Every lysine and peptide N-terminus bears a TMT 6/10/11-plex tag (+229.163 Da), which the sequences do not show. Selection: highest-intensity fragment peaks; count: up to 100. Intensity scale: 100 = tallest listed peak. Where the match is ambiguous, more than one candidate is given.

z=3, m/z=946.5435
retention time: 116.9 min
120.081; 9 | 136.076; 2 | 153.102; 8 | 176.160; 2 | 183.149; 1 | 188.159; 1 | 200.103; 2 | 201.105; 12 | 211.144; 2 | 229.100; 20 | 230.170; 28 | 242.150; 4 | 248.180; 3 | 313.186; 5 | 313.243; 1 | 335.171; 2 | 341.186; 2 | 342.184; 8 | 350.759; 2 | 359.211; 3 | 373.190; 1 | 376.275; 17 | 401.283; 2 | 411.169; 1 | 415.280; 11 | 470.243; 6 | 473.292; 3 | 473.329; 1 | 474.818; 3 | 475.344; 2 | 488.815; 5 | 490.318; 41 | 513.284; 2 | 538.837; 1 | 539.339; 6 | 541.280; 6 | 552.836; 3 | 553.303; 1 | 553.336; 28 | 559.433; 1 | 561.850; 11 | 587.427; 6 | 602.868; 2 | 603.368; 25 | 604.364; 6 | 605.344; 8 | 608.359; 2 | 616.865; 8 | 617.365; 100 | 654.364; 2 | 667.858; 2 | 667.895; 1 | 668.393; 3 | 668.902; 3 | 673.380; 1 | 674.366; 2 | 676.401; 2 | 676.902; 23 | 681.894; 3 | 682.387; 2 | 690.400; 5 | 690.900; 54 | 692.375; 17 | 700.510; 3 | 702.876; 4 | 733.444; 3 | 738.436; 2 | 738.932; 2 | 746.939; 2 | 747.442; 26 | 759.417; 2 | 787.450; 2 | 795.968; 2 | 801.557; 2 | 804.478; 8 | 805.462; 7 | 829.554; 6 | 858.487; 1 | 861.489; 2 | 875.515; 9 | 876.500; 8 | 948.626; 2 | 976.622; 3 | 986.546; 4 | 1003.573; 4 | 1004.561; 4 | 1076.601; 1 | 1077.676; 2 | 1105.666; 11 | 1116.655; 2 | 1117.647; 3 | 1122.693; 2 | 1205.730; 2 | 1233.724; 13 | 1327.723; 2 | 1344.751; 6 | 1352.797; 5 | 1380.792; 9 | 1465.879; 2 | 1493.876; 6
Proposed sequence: KIEFEQFLPMLQAISNNK, high, 99%
PTMs: only the fixed ones | Elemental formula: C122[13C]12H216N27[15N]3O34S | Monoisotopic mass: 2836.6130 Da | Error: -1.5 ppm | Bond coverage: 16 of 17 | Protein's organism: Equus caballus | Neutral mass: 2836.609 Da | Order not shown by the fragments: I14-S15
Ions assigned: {"376.275": "y1+", "490.318": "y2+", "604.364": "y3+", "804.478": "y5+", "875.515": "y6+", "1003.573": "y7+", "1116.655": "y8+", "1344.751": "y10+", "587.427": "b1+", "700.510": "b2+", "350.759": "b2++", "829.554": "b3+", "415.280": "b3++", "976.622": "b4+", "488.815": "b4++", "1105.666": "b5+", "553.336": "b5++", "1233.724": "b6+", "617.365": "b6++", "1380.792": "b7+", "690.900": "b7++", "1493.876": "b8+", "747.442": "b8++", "795.968": "b9++", "861.489": "b10++", "473.292": "y2-NH3+", "673.380": "y4-H2O+", "674.366": "y4-NH3+", "787.450": "y5-NH3+", "858.487": "y6-NH3+", "986.546": "y7-NH3+", "1327.723": "y10-NH3+", "608.359": "b6-H2O++", "681.894": "b7-H2O++", "682.387": "b7-NH3++", "738.436": "b8-H2O++", "738.932": "b8-NH3++", "559.433": "a1+", "801.557": "a3+", "948.626": "a4+", "1077.676": "a5+", "1205.730": "a6+", "1352.797": "a7+", "1465.879": "a8+", "183.149": "int. LP-CO", "200.103": "int. QA", "201.105": "int. PM-CO", "211.144": "int. LP", "229.100": "int. PM", "242.150": "int. LQ", "313.186": "int. LQA", "342.184": "int. LPM", "373.190": "int. MLQ", "470.243": "int. PMLQ", "541.280": "int. PMLQA", "654.364": "int. PMLQAI", "120.081": "Imm-F", "230.170": "intact tag"}

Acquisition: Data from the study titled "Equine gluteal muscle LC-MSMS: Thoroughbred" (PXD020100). In terms of species, the sample is from Equus caballus. Sample conditions: strain: Thoroughbred; material: gluteus medius muscle; mixed groups: 5 RER-susceptible and 5 control horses in one TMT11 multiplex. Digestion protease: trypsin. The spectra were recorded on Q Exactive HF.